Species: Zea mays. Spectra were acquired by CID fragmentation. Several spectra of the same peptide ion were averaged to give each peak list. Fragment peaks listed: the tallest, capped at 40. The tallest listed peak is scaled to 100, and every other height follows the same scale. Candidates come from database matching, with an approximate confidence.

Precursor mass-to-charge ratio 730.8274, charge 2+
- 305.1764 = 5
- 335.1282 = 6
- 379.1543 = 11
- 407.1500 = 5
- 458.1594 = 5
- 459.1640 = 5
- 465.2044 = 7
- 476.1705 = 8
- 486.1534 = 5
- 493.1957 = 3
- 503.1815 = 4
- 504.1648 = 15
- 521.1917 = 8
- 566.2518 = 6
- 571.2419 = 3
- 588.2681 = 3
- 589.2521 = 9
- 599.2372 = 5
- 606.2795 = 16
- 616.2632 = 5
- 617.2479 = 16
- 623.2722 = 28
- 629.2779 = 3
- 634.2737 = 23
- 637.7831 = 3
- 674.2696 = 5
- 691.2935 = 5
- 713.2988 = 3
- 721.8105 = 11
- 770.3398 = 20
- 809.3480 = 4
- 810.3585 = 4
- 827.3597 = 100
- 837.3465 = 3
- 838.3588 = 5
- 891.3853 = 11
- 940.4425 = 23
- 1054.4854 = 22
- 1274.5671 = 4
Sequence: GEGYNIGFGTC[Carbamidomethyl]TGK
Probability: 99%
Other contenders: none close
Mods: carbamidomethylation on C11; Formula: C62H93N17O22S; Calculated monoisotopic mass: 1459.6402 Da; Share of listed intensity explained: 86%; Backbone bonds with an ion: 9 of 13
Explained peaks: y3 +TGK 305.1764, y4 +C[Carbamidomethyl] 465.2044, y5 +T 566.2518, y6 +G 623.2722, y7 +F 770.3398, y8 +G 827.3597, y9 +I 940.4425, y10 +N 1054.4854, y12 +GY 1274.5671, y12^2 637.7831, b4 407.1500, b5 +N 521.1917, b6 +I 634.2737, b7 +G 691.2935, b8 +F 838.3588, y8-H2O 809.3480, y12-NH3^2 629.2779, b5-H2O 503.1815, b5-NH3 504.1648, b6-H2O 616.2632, b6-NH3 617.2479, b7-NH3 674.2696, a4 379.1543, a5 493.1957, a6 606.2795, a8 810.3585, precursor-H2O^2 721.8105, int. GYN 335.1282